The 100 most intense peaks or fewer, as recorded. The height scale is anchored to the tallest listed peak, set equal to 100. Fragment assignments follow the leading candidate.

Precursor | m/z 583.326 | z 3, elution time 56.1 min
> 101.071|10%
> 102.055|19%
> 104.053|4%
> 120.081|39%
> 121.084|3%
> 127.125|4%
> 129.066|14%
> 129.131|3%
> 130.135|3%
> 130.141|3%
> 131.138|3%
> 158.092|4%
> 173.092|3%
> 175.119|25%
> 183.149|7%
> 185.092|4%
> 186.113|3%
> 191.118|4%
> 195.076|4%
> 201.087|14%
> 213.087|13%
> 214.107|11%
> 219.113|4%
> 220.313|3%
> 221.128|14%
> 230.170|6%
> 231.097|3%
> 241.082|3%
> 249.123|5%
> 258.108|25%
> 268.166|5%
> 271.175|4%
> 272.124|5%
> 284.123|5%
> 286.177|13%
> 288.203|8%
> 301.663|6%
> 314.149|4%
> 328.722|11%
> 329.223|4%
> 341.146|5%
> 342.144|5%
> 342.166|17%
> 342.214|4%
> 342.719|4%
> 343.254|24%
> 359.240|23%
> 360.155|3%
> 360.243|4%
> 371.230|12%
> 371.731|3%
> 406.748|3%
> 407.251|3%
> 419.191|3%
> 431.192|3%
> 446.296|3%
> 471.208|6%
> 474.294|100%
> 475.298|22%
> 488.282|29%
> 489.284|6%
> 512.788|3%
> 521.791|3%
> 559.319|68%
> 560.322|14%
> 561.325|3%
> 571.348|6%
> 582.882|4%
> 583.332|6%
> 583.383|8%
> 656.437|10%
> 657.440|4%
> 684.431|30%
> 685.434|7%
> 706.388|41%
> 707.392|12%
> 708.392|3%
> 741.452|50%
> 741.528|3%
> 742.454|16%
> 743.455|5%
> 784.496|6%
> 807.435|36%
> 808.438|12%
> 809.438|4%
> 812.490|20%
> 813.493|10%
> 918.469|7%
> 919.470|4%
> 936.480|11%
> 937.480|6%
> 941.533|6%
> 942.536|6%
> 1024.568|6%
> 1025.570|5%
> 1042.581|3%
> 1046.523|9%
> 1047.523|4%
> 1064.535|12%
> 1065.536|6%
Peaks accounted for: 474.294 -> b2+, 559.319 -> y5+, 741.452 -> b5+, 706.388 -> y6+, 120.081 -> Imm-F, 807.435 -> y7+, 684.431 -> b4+, 488.282 -> y4+, 175.119 -> y1+, 258.108 -> internal-GAE, 343.254 -> b1+, 359.240 -> y3+, 475.298 -> b2+ 13C, 812.490 -> b6+, 102.055 -> Imm-E, 742.454 -> b5+ 13C, 129.066 -> internal-GA, 221.128 -> internal-TF-CO, 560.322 -> y5+ 13C, 201.087 -> internal-AE, 213.087 -> internal-ET-H2O, 1064.535 -> y10+, 707.392 -> y6+ 13C, 808.438 -> y7+ 13C, 936.480 -> y8+, 101.071 -> internal-GA-CO, 813.493 -> b6+ 13C, 656.437 -> a4+, 1046.523 -> y10-H2O+, 288.203 -> y2+, 685.434 -> b4+ 13C, 918.469 -> y8-H2O+, 937.480 -> y8+ 13C, 941.533 -> b7+, 942.536 -> b7+ 13C, 1024.568 -> b8-H2O+, 230.170 -> intact tag, 571.348 -> b3+, 784.496 -> a6+, 489.284 -> y4+ 13C, 1065.536 -> y10+ 13C, 1025.570 -> b8-H2O+ 13C, 743.455 -> b5+ 13C2, 249.123 -> internal-TF, 272.124 -> internal-AEA, 268.166 -> internal-PIG, 919.470 -> y8-H2O+ 13C, 127.125 -> tag reporter, 219.113 -> internal-FA, 342.214 -> y3-NH3+, 809.438 -> y7+ 13C2, 104.053 -> Imm-M, 158.092 -> y1-NH3+, 1047.523 -> y10-H2O+ 13C, 360.243 -> y3+ 13C, 191.118 -> internal-FA-CO, 271.175 -> y2-NH3+, 657.440 -> a4+ 13C, 131.138 -> tag reporter, 419.191 -> internal-FAEA, 121.084 -> Imm-F 13C, 1042.581 -> b8+, 708.392 -> y6+ 13C2, 561.325 -> y5+ 13C2, 231.097 -> internal-ET, 129.131 -> tag reporter, 173.092 -> internal-AE-CO, 130.141 -> tag reporter, 446.296 -> a2+, 130.135 -> tag reporter
Sequences that fit:
#1 (tmt)-LMPIGAETFAEALR, 99%
Formula: C76[13C]4H131N18[15N]O22S
Theoretical neutral mass: 1746.9541 Da
Share of listed intensity explained: 84%
Bonds covered: 13 of 13
Specificity: one end was not made by the enzyme
Residues the ladder does not order: none

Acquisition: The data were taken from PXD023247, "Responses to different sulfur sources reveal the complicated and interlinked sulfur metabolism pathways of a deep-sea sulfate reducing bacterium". The specimen is from Oceanidesulfovibrio marinus. Sample conditions: run type: fraction series; strain: CS1; material: cells. Proteins were subjected to digestion with trypsin. Acquisition details: instrument Q Exactive Plus, fragmentation HCD.